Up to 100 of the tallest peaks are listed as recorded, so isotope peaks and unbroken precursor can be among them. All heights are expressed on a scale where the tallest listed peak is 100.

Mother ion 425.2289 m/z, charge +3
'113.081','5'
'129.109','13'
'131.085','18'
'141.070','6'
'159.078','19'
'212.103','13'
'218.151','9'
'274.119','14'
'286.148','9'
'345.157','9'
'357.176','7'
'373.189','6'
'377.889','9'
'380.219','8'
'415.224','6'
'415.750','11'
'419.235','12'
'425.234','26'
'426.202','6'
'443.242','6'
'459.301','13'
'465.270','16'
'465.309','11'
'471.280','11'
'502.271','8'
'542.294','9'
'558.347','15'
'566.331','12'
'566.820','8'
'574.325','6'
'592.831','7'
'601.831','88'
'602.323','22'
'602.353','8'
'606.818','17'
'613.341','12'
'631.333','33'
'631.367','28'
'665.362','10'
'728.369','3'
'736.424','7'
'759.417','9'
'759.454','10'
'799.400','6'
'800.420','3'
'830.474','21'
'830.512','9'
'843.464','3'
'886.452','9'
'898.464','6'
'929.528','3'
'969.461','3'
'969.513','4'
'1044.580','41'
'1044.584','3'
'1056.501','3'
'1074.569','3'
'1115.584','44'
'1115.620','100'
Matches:
1) ASADVAKGDAAVAK | 90%
Modifications: none
Monoisotopic mass: 1272.6674 Da
Precursor mass error: -2.0 ppm
Intensity explained: 63%
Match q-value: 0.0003
Precursor neutral mass: 1272.665 Da
Annotation: 131.09 a2, 141.07 b2-18, 159.08 b2, 212.10 b3-18, 218.15 y2, 345.16 b4, 357.18 int. ADVA, 380.22 y8^2, 415.75 y9^2, 419.24 precursor-18^3, 425.23 precursor^3, 459.30 y5, 465.27 y10^2, 574.33 y6, 592.83 y13-18^2, 601.83 y13^2, 602.32 y13^2+i, 613.34 y7-18, 631.33 y7, 759.45 y8, 830.47 y9, 886.45 b10, 929.53 y10, 1044.58 y11, 1056.50 b12, 1115.62 y12

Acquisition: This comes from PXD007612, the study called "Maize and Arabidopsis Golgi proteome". Organisms in this study: Arabidopsis thaliana and Zea mays. Proteolytic enzyme: trypsin. Analysis was carried out on TripleTOF 5600.